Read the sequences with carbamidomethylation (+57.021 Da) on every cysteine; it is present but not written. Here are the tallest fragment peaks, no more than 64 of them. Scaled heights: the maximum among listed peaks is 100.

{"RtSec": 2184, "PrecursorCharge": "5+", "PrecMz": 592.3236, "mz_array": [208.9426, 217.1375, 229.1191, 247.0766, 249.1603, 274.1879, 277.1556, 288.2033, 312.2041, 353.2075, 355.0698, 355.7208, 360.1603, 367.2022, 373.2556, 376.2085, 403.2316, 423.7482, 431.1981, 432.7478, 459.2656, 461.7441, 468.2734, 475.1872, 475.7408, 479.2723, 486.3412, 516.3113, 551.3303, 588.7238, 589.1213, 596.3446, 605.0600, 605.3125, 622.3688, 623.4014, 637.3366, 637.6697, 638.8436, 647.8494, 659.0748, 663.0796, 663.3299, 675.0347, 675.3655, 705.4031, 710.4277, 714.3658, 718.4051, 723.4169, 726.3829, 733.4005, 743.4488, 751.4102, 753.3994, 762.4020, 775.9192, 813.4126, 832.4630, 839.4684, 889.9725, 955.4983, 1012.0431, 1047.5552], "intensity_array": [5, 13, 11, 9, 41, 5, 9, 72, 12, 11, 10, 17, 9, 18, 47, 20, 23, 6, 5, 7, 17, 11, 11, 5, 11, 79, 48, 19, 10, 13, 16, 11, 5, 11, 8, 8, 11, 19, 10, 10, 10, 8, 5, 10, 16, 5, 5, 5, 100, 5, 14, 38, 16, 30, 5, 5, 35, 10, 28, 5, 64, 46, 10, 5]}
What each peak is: 274.1879 y2, 373.2556 y3, 486.3412 y4, 623.4014 y5, 312.2041 y5^2, 710.4277 y6, 355.7208 y6^2, 839.4684 y7, 718.4051 y12^2, 479.2723 y12^3, 775.9192 y13^2, 832.4630 y14^2, 889.9725 y15^2, 955.4983 y16^2, 637.3366 y16^3, 1012.0431 y17^2, 675.0347 y17^3, 1047.5552 y18^2, 751.4102 b7, 376.2085 b7^2, 432.7478 b8^2, 468.2734 b9^2, 647.8494 b12^2, 596.3446 b6-H2O, 733.4005 b7-H2O, 367.2022 b7-H2O^2, 423.7482 b8-H2O^2, 459.2656 b9-H2O^2, 638.8436 b12-H2O^2, 753.3994 b14-NH3^2, 723.4169 a7, 588.7238 precursor-H2O^5, 229.1191 int DI, 247.0766 int MD, 360.1603 int LMD, 431.1981 int ALMD, 475.1872 int MDID, 726.3829 int PTRLEE, 637.6697 y16^3 isotope, 675.3655 y17^3 isotope
Match: EALKTAHIALMDIDPTRLEESHIVVR
Match confidence: almost certain, 99%
Lower-ranked matches: none
PTMs: none
Precursor error: +0.4 ppm
Neutral mass: 2956.582 Da

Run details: Cleaved with trypsin. The mass spectrometer used was Q Exactive, with HCD as the fragmentation method.